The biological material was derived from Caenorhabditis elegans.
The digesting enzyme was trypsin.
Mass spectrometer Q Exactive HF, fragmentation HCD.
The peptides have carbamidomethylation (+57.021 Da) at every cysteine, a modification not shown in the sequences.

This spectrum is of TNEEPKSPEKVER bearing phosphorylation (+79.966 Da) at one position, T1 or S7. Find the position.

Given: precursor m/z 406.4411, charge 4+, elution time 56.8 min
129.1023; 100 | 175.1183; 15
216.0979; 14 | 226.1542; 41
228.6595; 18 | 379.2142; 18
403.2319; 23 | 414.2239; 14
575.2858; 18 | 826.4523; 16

TNEEPKS(+79.97)PEKVER, modified at S7. The ion evidence from b2 at 216.0979 and y9++ at 575.2858 matches a modified S7 and not a modification on T1.

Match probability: 0.99
Identified fragments:
m/z 175.1183: y1
m/z 216.0979: b2
m/z 379.2142: y6++
m/z 403.2319: y3
m/z 575.2858: y9++